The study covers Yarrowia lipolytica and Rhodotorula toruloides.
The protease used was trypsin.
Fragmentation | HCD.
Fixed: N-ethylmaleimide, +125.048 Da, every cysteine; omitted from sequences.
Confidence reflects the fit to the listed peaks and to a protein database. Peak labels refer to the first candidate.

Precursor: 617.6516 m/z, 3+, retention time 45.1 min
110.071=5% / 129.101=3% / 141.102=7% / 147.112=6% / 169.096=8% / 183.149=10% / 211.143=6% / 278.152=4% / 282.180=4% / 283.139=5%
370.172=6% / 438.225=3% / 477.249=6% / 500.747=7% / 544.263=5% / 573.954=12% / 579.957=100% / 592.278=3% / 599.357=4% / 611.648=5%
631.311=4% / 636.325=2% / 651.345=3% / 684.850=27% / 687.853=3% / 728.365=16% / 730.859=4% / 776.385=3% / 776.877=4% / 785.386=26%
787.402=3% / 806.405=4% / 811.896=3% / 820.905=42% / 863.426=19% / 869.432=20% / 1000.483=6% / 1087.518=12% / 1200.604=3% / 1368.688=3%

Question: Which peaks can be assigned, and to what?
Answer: {"147.112": "y1", "278.152": "y2", "477.249": "y4", "592.278": "y5", "806.405": "y7", "863.426": "y8", "1000.483": "y9", "500.747": "y9 2+", "1087.518": "y10", "544.263": "y10 2+", "1200.604": "y11", "636.325": "y12 2+", "1368.688": "y13", "684.850": "y13 2+", "728.365": "y14 2+", "785.386": "y15 2+", "820.905": "y16 2+", "869.432": "y17 2+", "579.957": "y17 3+", "211.143": "b2", "282.180": "b3", "651.345": "b7", "687.853": "b14 2+", "787.402": "b16 2+", "129.101": "y1-H2O", "776.385": "y15-H2O 2+", "776.877": "y15-NH3 2+", "811.896": "y16-H2O 2+", "183.149": "a2", "611.648": "p-H2O 3+", "141.102": "PA-CO internal", "169.096": "PA internal", "283.139": "PAN internal", "370.172": "PANS internal", "110.071": "immonium H"}

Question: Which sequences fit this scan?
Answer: LPANSPAISHGTLDQAMK
Assignment confidence: secure, 99%